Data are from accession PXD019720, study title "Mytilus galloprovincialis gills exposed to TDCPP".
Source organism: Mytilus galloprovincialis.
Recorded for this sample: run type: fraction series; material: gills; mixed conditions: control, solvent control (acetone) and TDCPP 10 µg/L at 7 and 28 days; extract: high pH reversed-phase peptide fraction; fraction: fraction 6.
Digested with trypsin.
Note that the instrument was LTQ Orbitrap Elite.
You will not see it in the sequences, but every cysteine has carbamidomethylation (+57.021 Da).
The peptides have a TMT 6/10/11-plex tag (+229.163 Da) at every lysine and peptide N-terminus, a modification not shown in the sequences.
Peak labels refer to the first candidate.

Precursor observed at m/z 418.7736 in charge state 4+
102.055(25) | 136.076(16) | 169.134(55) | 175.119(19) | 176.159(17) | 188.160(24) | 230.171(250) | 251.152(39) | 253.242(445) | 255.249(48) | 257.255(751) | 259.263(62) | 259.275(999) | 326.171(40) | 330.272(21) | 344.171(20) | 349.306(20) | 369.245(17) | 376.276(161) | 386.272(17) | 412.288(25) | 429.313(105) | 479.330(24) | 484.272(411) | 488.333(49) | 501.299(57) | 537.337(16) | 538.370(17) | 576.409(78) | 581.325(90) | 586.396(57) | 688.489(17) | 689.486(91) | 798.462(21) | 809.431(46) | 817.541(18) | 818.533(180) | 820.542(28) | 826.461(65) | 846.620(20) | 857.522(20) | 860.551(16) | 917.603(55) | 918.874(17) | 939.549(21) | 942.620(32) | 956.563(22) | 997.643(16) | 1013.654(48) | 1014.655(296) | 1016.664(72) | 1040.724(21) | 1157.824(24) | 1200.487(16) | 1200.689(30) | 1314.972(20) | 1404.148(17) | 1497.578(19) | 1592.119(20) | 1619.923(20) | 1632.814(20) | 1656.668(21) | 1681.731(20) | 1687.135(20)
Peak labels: y1 +K = 376.28, y3 +LK = 846.62, y4^2+ +E = 488.33, y6^2+ +PV = 586.40, b1 +R = 386.27, b2 +D = 501.30, b2^2+ = 251.15, b5 +PVE = 826.46, b6 +L = 939.55, y4-H2O^2+ = 479.33, b2-NH3 = 484.27, b3-NH3 = 581.33, b5-NH3 = 809.43, a5 = 798.46, imm E = 102.06, cleaved tag = 230.17
Candidate sequences:
1) RDPVELKK - 99%
Formula: C67[13C]12H137N16[15N]3O19
Calculated mass: 1671.0652 Da